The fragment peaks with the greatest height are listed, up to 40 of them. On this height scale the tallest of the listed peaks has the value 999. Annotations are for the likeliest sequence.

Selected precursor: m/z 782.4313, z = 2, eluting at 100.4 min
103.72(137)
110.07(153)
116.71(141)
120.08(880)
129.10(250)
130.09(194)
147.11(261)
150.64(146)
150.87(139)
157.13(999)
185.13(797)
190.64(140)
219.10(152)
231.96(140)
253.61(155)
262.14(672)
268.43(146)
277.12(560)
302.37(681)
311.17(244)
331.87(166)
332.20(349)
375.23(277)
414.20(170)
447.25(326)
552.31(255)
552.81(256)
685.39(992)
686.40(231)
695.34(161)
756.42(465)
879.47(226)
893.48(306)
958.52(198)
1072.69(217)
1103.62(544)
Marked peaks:
ion	m/z
a2	157.13
y6	685.39
F immonium	120.08
b2	185.13
y2	262.14
FE internal	277.12
y10	1103.62
y7	756.42
b3	332.20
y8^2	447.25
y8	893.48
y3	375.23
y1	147.11
y10^2 iso1	552.81
y10^2	552.31
y1-18	129.10
PNV internal	311.17
b8	879.47
b9-18	958.52
y1-17	130.09
H immonium	110.07
Assignment: AIFEPLHAPNVIDK
Conf.: almost certain, 99%
Mods: none | Calculated mass: 1562.8457 Da | Precursor error: +1.5 ppm | Share of listed intensity explained: 76% | Backbone bonds with an ion: 9 of 13 | From protein: L-lactate dehydrogenase (cytochrome) (CYB2, P00175) | Position in protein: 140-153 | Taxon: Saccharomyces cerevisiae | Observed mass: 1562.848 Da | Specificity: one end was not made by the enzyme | Residues the ladder does not order: A1-I2, P5-L6, P9-V11

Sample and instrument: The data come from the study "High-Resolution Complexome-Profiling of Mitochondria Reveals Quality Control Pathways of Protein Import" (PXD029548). Biological source: Saccharomyces cerevisiae. Experimental condition: material: isolated mitochondria; extract: digitonin-solubilised protein complexes, blue native gel slice; fraction: gel slice 113. Digest: trypsin. Acquisition instrument: Orbitrap Exploris 480.